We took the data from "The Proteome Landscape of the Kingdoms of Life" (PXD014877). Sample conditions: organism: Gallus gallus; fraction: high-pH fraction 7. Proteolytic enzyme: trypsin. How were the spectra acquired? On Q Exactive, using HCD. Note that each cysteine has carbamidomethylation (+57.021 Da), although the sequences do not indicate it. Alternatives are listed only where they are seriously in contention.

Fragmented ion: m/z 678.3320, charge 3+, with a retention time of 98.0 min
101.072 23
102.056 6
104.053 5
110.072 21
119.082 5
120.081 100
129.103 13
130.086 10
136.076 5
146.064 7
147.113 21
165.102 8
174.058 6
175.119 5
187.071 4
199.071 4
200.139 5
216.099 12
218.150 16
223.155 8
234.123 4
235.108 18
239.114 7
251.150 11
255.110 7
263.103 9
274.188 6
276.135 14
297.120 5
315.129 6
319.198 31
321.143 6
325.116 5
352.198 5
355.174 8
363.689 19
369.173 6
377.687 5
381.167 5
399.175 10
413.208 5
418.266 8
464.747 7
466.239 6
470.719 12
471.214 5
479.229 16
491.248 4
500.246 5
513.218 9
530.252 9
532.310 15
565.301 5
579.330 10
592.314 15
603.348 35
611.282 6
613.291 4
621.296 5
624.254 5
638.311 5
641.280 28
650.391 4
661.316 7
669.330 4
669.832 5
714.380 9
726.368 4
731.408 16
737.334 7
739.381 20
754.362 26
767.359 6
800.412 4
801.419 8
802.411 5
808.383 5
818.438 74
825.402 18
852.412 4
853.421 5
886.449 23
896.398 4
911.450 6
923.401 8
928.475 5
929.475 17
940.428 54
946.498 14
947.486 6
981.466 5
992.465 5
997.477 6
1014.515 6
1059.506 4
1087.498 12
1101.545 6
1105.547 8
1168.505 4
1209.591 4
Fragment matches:
  101.072 immonium Q
  110.072 immonium H
  120.081 immonium F
  129.103 y1-H2O+
  130.086 y1-NH3+
  147.113 y1+
  187.071 int(AD)
  200.139 y2-H2O+
  216.099 int(QS)
  218.150 y2+
  234.123 a2+
  235.108 int(DF-CO)
  263.103 int(DF)
  276.135 int(FQ)
  319.198 y3+
  321.143 b5++
  369.173 b6-NH3++
  377.687 b6++
  381.167 b3-H2O+
  399.175 b3+
  413.208 b7++
  418.266 y4+
  464.747 y9-H2O++
  470.719 b8++
  513.218 b4+
  532.310 y5+
  603.348 y6+
  624.254 b5-NH3+
  641.280 b5+
  714.380 y7-NH3+
  726.368 a6+
  731.408 y7+
  737.334 b6-NH3+
  754.362 b6+
  801.419 y8-NH3+
  808.383 b7-NH3+
  818.438 y8+
  825.402 b7+
  886.449 y16++
  923.401 b8-NH3+
  929.475 y9-NH3+
  940.428 b8+
  946.498 y9+
  1059.506 a9+
  1087.498 b9+
Candidates, best first:
1. NFHNQLADFQSQANVTAK	very high, 99%
Molecular formula: C88H133N27O29
Monoisotopic mass: 2031.9763 Da
Intensity explained: 68%
Bonds covered: 16 of 17
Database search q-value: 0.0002
Species: Gallus gallus
Observed mass: 2031.974 Da